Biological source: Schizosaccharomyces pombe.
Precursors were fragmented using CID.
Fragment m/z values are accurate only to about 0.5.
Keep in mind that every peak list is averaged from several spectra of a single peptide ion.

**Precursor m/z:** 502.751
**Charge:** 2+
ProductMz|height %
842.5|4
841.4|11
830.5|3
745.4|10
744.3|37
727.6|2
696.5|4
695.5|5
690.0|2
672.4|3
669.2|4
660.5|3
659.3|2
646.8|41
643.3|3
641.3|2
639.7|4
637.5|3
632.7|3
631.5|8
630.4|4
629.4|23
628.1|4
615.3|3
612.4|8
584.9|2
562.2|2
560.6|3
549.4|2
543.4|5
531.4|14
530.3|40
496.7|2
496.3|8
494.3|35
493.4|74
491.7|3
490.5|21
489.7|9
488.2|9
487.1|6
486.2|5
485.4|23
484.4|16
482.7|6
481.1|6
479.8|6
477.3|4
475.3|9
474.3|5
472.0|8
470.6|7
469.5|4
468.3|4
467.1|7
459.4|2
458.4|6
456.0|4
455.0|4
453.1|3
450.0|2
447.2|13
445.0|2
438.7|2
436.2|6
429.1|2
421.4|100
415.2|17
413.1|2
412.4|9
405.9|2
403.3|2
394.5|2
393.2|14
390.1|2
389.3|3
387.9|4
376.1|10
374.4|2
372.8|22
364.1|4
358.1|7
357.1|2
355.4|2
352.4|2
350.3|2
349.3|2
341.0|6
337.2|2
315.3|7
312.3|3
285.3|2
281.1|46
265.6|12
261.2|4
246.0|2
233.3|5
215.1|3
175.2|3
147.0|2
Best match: YPDVHFAR
Estimated confidence: 0.99
Modifications: none
Chemical formula: C47H65N13O12
Monoisotopic mass: 1003.4876 Da
Species: Schizosaccharomyces pombe
Residues the ladder does not order: F6-A7
Explained peaks:
175.2,y1
261.2,b2
265.6,y4++
358.1,b3-H2O
372.8,y6++
376.1,b3
393.2,y3
412.4,y7-H2O++
421.4,y7++
447.2,a4
475.3,b4
493.4,prec-H2O++
530.3,y4
531.4,y4 13C
612.4,b5 or y5-NH3
629.4,y5
630.4,y5 13C
744.3,y6
745.4,y6 13C
841.4,y7
842.5,y7 13C